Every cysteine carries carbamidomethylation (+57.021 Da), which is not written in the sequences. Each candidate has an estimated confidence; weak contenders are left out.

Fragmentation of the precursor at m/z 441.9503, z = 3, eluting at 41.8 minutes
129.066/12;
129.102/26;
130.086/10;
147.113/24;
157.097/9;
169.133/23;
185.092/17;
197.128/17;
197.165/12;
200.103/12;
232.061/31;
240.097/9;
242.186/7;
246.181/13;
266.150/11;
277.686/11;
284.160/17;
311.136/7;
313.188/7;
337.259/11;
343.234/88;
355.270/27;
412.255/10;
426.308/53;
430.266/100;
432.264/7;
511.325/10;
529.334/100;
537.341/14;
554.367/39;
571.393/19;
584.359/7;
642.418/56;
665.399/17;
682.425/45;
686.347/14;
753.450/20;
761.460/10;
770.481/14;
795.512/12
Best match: KLLAQQLVSPVK (0.99)
Modified residues: none
Calculated monoisotopic mass: 1322.8286 Da
Precursor mass error: +0.4 ppm
Protein: Malonyl-CoA-acyl carrier protein transacylase, mitochondrial (MCAT, Q8IVS2)
Protein's organism: Homo sapiens
Precursor neutral mass: 1322.829 Da
Residues the ladder does not order: K1-L2
Explained peaks: 129.102 is y1-18, 130.086 is y1-17, 147.113 is y1, 157.097 is SP-28 internal, 169.133 is b3-18^2, 185.092 is SP internal, 197.128 is PV internal, 200.103 is AQ internal, 242.186 is b2, 246.181 is y2, 266.150 is VSP-18 internal, 277.686 is b5^2, 284.160 is VSP internal, 313.188 is LAQ internal, 337.259 is b3-18, 343.234 is y3, 355.270 is b3, 412.255 is y4-18, 426.308 is b4, 430.266 is y4, 511.325 is y5-18, 529.334 is y5, 537.341 is b5-17, 554.367 is b5, 642.418 is y6, 665.399 is b6-17, 682.425 is b6, 753.450 is y7-17, 770.481 is y7, 795.512 is b7

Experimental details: The sample comes from Homo sapiens. The method of fragmentation was HCD.